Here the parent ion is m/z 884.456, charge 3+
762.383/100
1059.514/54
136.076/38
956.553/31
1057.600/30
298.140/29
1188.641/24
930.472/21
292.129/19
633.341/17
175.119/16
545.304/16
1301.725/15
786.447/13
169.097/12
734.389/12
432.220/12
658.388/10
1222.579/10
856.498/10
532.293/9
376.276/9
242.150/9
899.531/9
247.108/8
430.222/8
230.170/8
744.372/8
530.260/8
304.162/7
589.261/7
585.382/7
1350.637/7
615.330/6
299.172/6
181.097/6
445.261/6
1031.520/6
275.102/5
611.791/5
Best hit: [+229.1629]-NTSTEPAEYQLMTGLQILQER
Certainty: confident
Not ruled out: none
Molecular formula: C111[13C]4H188N29[15N]O39S | Bonds covered: 18 of 20 | Organism: Homo sapiens | Measured neutral mass: 2650.346 Da
Matched peaks:
* 136.076 = Y immonium
* 169.097 = int(PA)
* 175.119 = y_1
* 230.170 = cleaved tag
* 242.150 = int(QL)
* 292.129 = int(YQ)
* 298.140 = int(EPA)
* 299.172 = int(GLQ)
* 304.162 = y_2
* 432.220 = y_3
* 445.261 = b_2
* 532.293 = b_3
* 545.304 = y_4
* 589.261 = int(PAEYQ)
* 615.330 = b_4-H2O
* 633.341 = b_4
* 658.388 = y_5
* 734.389 = a_5
* 744.372 = b_5-H2O
* 762.383 = b_5
* 786.447 = y_6
* 899.531 = y_7
* 930.472 = b_7
* 956.553 = y_8
* 1031.520 = a_8
* 1057.600 = y_9
* 1059.514 = b_8
* 1188.641 = y_10
* 1222.579 = b_9
* 1301.725 = y_11
* 1350.637 = b_10

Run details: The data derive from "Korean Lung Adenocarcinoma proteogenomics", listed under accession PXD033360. Sample from Homo sapiens. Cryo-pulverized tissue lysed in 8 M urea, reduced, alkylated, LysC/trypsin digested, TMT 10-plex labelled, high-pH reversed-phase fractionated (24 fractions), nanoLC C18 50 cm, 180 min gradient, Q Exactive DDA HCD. Sample conditions: material: lung tissue; clinical group: never-smoker lung adenocarcinoma without EGFR or ALK alteration; extract: tryptic peptides, high-pH reversed-phase fraction, global proteome; fraction: 12. The proteins underwent trypsin digestion. These are HCD spectra acquired on Q Exactive.